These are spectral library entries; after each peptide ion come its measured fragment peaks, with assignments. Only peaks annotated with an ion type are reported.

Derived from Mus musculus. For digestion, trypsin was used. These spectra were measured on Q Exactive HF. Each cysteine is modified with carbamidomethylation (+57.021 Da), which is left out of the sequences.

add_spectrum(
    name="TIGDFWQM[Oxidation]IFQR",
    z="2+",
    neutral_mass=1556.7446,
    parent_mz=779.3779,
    mz_array=[101.071, 120.081, 159.092, 175.120, 187.144, 197.128, 215.139, 303.176, 450.246, 563.334, 646.365, 710.371, 774.423, 960.503, 1107.571, 1279.624],
    intensity_array=[19, 42, 15, 15, 100, 4, 16, 4, 12, 11, 21, 4, 34, 38, 15, 44],
    annotation=["immonium Q", "immonium F", "immonium W", "y1", "a2", "b2-H2O", "b2", "y2", "y3", "y4", "y5-CH4SO", "y5", "y6-CH4SO", "y7-CH4SO", "y8-CH4SO", "y10-CH4SO"]
)
ID confidence: 0.99

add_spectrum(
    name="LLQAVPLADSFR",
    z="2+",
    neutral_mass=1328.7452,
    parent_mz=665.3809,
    mz_array=[101.071, 120.081, 172.108, 175.119, 183.150, 199.180, 200.103, 211.145, 227.176, 242.150, 282.179, 299.172, 313.187, 355.234, 397.208, 409.220, 412.258, 426.271, 524.247, 595.287, 708.360, 787.408, 788.397, 805.421, 904.487, 975.530, 1086.553, 1103.577],
    intensity_array=[9, 8, 2, 10, 6, 14, 9, 3, 6, 6, 2, 8, 8, 11, 5, 24, 2, 7, 2, 4, 2, 2, 6, 100, 8, 14, 2, 1],
    annotation=["immonium Q", "immonium F", "int. QA-CO", "y1", "int. PL-CO", "a2", "int. QA", "int. PL", "b2", "int. LQ", "int. PLA", "int. QAV", "int. LQA", "b3", "int. PLAD", "y3", "int. LQAV", "b4", "y4", "y5", "y6", "y7-H2O", "y7-NH3", "y7", "y8", "y9", "y10-NH3", "y10"]
)
ID confidence: 0.99

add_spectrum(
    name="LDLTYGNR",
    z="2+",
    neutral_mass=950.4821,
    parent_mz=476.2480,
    mz_array=[136.076, 158.093, 175.119, 187.144, 197.128, 201.123, 215.140, 229.118, 329.158, 346.183, 492.220, 509.248, 610.294, 723.377, 838.403],
    intensity_array=[29, 14, 36, 18, 11, 33, 13, 21, 17, 24, 8, 76, 100, 69, 44],
    annotation=["immonium Y", "y1-NH3", "y1", "int. LT-CO", "int. LT-H2O", "a2", "int. LT", "b2", "y3-NH3", "y3", "y4-NH3", "y4", "y5", "y6", "y7"]
)
ID confidence: 0.99